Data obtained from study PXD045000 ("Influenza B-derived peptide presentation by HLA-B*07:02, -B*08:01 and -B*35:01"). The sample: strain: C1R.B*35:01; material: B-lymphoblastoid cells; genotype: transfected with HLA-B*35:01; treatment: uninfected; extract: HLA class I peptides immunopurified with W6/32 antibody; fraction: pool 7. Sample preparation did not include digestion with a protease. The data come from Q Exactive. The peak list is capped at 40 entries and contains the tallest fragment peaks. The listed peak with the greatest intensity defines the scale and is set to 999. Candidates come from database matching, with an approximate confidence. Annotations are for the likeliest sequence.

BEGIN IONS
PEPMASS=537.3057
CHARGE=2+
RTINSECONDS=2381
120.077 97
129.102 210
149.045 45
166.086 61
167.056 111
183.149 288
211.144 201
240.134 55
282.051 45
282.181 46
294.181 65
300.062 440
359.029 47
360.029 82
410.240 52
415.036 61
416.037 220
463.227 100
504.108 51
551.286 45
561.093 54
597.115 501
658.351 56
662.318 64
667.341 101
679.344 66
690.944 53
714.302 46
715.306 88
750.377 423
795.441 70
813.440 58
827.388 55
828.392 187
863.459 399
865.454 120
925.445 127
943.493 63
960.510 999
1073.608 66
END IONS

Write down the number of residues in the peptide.
Peptide length = 9 residues.

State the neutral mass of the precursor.
With 1.00728 as the proton mass, (m/z − 1.00728) × 2 = 1072.597 Da.

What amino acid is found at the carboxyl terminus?
F, that is, phenylalanine.

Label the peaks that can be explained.
m/z 960.510: y8
m/z 750.377: y6
m/z 863.459: y7
m/z 183.149: a2
m/z 211.144: b2
m/z 667.341: internal-PLAQQE
m/z 679.344: y5
m/z 294.181: y2
m/z 662.318: y5-NH3
m/z 943.493: y8-NH3
m/z 166.086: y1
m/z 410.240: internal-PLAQ
m/z 282.181: internal-PLA
m/z 551.286: y4

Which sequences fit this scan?
LPLAQQEKF (prob. 99%)

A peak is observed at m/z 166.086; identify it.
The peak at m/z 166.086 is y1: the last residue (F), charge 1+.

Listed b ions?
b2.

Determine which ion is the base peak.
The peak at m/z 960.510 is assigned to y8, which represents the last 8 residues (PLAQQEKF), charge 1+.